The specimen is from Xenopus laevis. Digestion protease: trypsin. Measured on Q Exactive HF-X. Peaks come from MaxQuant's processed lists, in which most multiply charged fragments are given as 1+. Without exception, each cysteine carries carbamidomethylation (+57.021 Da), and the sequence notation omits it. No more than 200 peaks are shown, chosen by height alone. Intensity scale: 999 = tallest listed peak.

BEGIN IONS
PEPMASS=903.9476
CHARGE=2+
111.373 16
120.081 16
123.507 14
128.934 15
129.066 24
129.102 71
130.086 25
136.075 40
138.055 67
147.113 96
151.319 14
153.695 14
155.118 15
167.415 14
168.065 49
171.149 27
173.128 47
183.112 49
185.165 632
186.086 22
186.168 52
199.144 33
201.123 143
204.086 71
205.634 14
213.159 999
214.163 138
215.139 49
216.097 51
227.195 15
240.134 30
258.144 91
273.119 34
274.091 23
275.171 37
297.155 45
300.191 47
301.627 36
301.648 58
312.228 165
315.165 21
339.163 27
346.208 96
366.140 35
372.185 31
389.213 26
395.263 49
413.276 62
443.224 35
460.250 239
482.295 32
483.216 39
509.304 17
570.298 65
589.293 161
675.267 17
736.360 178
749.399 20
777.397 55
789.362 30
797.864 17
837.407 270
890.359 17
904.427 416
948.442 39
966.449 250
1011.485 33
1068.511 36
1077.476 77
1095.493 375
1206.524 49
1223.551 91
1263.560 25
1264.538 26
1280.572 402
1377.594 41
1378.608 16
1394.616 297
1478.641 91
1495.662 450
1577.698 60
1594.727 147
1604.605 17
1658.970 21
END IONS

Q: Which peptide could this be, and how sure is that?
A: IVVTNGQEETFENAQK
How sure: 0.99

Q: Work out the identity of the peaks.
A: 147.113 is y(1), 275.171 is y(2), 346.208 is y(3), 460.250 is y(4), 589.293 is y(5), 736.360 is y(6), 837.407 is y(7), 966.449 is y(8), 1095.493 is y(9), 1223.551 is y(10), 1280.572 is y(11), 1394.616 is y(12), 1495.662 is y(13), 1594.727 is y(14), 797.864 is y(14)++, 213.159 is b(2), 312.228 is b(3), 413.276 is b(4), 129.102 is y(1)-H2O, 130.086 is y(1)-NH3, 258.144 is y(2)-NH3, 443.224 is y(4)-NH3, 948.442 is y(8)-H2O, 1077.476 is y(9)-H2O, 1206.524 is y(10)-NH3, 1377.594 is y(12)-NH3, 1478.641 is y(13)-NH3, 1577.698 is y(14)-NH3, 789.362 is y(14)-NH3++, 395.263 is b(4)-H2O, 509.304 is b(5)-H2O, 185.165 is a(2), 171.149 is int. VV-CO, 173.128 is int. VT-CO, 183.112 is int. VT-H2O, 186.086 is int. GQ, 199.144 is int. VV, 201.123 is int. VT, 216.097 is int. TN, 273.119 is int. TNG, 297.155 is int. VTN-H2O, 300.191 is int. VVT, 315.165 is int. VTN, 372.185 is int. VTNG, 120.081 is imm F, 186.168 is a(2) M+1, 214.163 is b(2) M+1, 1378.608 is y(12)-NH3 M+1

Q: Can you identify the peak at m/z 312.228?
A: The peak at m/z 312.228 is the ion b(3), which here means the first 3 residues (IVV), charge 1+.

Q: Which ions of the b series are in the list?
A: b2, b3 and b4.

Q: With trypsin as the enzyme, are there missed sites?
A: Count: 0.

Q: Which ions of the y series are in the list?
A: y1, y2, y3, y4, y5, y6, y7, y8, y9, y10, y11, y12, y13 and y14.